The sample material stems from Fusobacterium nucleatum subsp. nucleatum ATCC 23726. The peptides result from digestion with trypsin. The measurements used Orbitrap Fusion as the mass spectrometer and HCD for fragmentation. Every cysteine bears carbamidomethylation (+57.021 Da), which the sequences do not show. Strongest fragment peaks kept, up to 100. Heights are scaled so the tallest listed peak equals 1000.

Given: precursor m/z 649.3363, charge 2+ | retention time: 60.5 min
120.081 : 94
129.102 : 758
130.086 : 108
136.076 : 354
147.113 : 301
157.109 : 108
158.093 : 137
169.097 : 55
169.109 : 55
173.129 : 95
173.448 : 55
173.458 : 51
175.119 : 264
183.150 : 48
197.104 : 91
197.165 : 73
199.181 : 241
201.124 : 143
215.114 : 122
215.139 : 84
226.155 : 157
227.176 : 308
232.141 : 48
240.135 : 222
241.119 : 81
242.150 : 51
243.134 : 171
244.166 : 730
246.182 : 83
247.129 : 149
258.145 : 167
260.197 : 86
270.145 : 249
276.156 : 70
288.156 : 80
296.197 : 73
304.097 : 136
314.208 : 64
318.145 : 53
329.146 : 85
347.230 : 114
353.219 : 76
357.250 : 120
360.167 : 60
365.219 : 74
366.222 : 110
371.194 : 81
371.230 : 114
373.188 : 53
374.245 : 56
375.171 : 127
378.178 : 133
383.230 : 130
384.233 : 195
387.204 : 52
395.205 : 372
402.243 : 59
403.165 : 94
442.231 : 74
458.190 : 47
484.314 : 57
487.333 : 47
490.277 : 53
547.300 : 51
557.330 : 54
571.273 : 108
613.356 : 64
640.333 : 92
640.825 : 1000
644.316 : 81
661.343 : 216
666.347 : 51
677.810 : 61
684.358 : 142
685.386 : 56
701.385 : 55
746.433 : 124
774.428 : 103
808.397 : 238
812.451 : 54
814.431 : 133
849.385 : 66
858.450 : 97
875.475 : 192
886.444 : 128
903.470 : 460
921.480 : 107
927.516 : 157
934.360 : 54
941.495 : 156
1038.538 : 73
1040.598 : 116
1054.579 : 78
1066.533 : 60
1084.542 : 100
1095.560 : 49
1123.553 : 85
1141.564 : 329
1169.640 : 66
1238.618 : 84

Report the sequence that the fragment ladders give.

Precursor neutral mass is 1296.658 Da (m/z 649.3363, charge state 2+).

y ladder as read from the C-terminus, with water plus a proton (19.018) as the base:
y1 175.119: +156.101 = R
y2 232.141: +57.022 = G
y3 395.205: +163.064 = Y
y? 808.397: +413.192 = residues left unassigned
y? 921.480: +113.083 = L/I
y? 1084.542: +163.062 = Y
y? 1141.564: +57.022 = G
Final y -> MH+: 156.10 = R

b series, N-terminal residue first, counted from a proton (1.007):
b? 490.277: +489.270 = residues left unassigned
b? 547.300: +57.023 = G
b? 661.343: +114.043 = N
b? 774.428: +113.085 = L/I
b? 903.470: +129.042 = E
b? 1066.533: +163.063 = Y
b? 1123.553: +57.020 = G
Last b -> MH+ - H2O (whole peptide): 156.10 = R

The matched peptide reads RGYIGNLEYGR and has a calculated mass of 1296.657 Da. Caveat: nothing in these steps tells L from I.

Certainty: very high, 99%
Peaks accounted for:
175.12	y1
232.14	y2
395.21	y3
808.40	y7
921.48	y8
1084.54	y9
1141.56	y10
490.28	b4
547.30	b5
661.34	b6
774.43	b7
903.47	b8
1066.53	b9
1123.55	b10
157.11	y1-H2O
158.09	y1-NH3
215.11	y2-NH3
378.18	y3-NH3
197.10	b2-NH3
360.17	b3-NH3
644.32	b6-NH3
886.44	b8-NH3
746.43	a7
875.48	a8
1038.54	a9
1095.56	a10
640.33	p-H2O++
640.83	p-NH3++
136.08	imm Y
Likely interfering peptide: KEILEQAELPK (2+), giving y1 147.11, y2 244.17, b2 258.15, y3 357.25, b3 371.23, b4 484.31, y5 557.33, b5 613.36, y6 685.39, b7 812.45, y7 814.43, y8 927.52, b8 941.50, y9 1040.60, b9 1054.58, y10 1169.64